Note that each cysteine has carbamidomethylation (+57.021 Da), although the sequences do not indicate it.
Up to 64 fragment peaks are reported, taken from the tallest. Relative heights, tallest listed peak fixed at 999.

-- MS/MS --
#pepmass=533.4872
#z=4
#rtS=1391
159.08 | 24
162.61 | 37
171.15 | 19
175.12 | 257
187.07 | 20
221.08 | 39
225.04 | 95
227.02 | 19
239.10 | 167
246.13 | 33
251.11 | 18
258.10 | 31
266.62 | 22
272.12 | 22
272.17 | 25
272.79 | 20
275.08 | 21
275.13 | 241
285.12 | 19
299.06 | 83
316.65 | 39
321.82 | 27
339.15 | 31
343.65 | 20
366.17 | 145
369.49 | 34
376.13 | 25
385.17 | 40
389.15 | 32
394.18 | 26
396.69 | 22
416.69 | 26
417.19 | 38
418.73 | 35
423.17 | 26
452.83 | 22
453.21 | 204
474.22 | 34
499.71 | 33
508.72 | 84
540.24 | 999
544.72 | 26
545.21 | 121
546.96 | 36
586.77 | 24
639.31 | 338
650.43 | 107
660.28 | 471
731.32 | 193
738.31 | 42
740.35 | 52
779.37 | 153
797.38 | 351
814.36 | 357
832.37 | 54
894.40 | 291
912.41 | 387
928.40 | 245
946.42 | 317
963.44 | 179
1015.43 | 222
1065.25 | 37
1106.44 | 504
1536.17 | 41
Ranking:
- HHQEQATNCIDGTVSYDR 99%
Calculated mass: 2129.9185 Da
Intensity explained: 78%
Order taken from the database: Q3-E4, Y16-D17
Annotated peaks:
- y1, 175.12
- y3, 453.21
- y4, 540.24
- y5, 639.31
- y6, 740.35
- y7, 797.38
- y8, 912.41
- b2, 275.13
- b4++, 266.62
- b5, 660.28
- b6, 731.32
- b6++, 366.17
- b7, 832.37
- b7++, 416.69
- b8, 946.42
- b9, 1106.44
- b9+++, 369.49
- y7-H2O, 779.37
- y8-H2O, 894.40
- b3-H2O, 385.17
- b4-NH3++, 258.10
- b7-H2O, 814.36
- b8-H2O, 928.40
- b9-H2O++, 544.72
- b9-NH3++, 545.21
- b13-NH3++, 738.31
- internal GT, 159.08
- internal NC, 275.08
- internal TNC, 376.13
- internal CID, 389.15

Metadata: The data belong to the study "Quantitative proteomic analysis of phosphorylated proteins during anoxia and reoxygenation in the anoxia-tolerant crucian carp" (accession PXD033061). Sampled organism(s): Carassius carassius. Digested with trypsin. Acquired on Q Exactive.